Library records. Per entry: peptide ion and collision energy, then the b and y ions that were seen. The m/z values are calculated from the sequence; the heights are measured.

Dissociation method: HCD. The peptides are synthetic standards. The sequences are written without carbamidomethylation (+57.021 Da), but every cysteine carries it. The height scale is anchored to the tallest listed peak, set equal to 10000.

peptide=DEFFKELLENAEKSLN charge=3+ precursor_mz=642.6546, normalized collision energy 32
133.061|7700 y1
245.077|10000 b2
246.145|700 y2
331.179|300 y6(2+)
333.177|400 y3
388.201|400 y7(2+)
392.145|3501 b3
398.679|300 b6(2+)
455.221|300 b7(2+)
461.272|3401 y4
511.763|300 b8(2+)
539.214|1200 b4
576.285|100 b9(2+)
590.314|5000 y5
633.306|100 b10(2+)
661.352|3899 y6
667.309|600 b5
668.825|500 b11(2+)
694.375|1100 y12(2+)
767.909|1400 y13(2+)
775.394|4700 y7
796.351|3799 b6
840.909|600 b14(2+)
841.443|2000 y14(2+)
897.451|200 b15(2+)
904.437|2200 y8
909.435|5801 b7
1017.521|400 y9
1022.519|1899 b8
1130.605|300 y10
1151.562|800 b9
1259.648|300 y11

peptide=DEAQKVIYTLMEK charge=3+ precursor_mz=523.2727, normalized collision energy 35
147.113|5000 y1
245.077|7559 b2
260.644|233 y4(2+)
276.155|2791 y2
286.637|233 b5(2+)
311.167|930 y5(2+)
316.114|1395 b3
336.172|233 b6(2+)
392.699|465 y6(2+)
407.196|5347 y3
444.173|2441 b4
520.280|4070 y4
562.823|1279 y9(2+)
572.267|2094 b5
621.328|6514 y5
626.852|233 y10(2+)
662.371|2094 y11(2+)
671.336|7095 b6
784.391|10000 y6
897.475|4302 y7
996.543|2325 y8
1124.638|1047 y9

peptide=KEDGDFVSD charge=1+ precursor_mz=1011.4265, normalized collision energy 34
221.077|700 y2
258.145|1700 b2
373.172|4900 b3
430.193|1899 b4
467.214|200 y4
545.220|10000 b5
582.241|200 y5
692.289|6299 b6
754.289|200 y7
791.357|7002 b7
878.389|1899 b8

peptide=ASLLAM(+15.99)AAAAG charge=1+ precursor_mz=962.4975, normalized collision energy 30
272.160|3799 b3
385.245|5298 b4
456.282|5298 b5
507.223|2100 y6
603.317|5498 b6
674.354|10000 b7
745.391|8799 b8
816.428|4800 b9